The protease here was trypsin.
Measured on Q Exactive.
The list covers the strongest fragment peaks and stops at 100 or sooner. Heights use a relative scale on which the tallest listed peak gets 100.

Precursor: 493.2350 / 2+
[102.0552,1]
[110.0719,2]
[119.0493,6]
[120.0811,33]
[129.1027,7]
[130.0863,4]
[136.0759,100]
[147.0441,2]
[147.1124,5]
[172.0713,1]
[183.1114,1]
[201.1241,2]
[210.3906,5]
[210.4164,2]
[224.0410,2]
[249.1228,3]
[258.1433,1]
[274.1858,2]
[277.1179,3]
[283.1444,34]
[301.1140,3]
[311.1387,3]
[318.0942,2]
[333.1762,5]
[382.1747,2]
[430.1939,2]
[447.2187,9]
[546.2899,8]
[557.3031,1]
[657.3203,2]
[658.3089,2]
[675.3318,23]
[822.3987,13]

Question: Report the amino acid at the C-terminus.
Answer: Lysine, K.

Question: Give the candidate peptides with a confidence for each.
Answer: YFEVNGEK
Confidence in the match: 0.99
Competing matches: none in contention

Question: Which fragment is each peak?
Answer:
147.11,y1
333.18,y3
447.22,y4
546.29,y5
675.33,y6
822.40,y7
311.14,b2
129.10,y1-H2O
130.09,y1-NH3
258.14,y2-H2O
430.19,y4-NH3
657.32,y6-H2O
658.31,y6-NH3
283.14,a2
172.07,NG internal
249.12,FE-CO internal
277.12,FE internal
301.11,NGE internal
102.06,E immonium
120.08,F immonium
136.08,Y immonium

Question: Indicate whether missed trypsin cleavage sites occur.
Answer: None.

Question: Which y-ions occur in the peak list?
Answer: y1, y3, y4, y5, y6 and y7.

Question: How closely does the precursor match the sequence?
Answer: The error is +0.2 ppm, given a calculated m/z of 493.2349.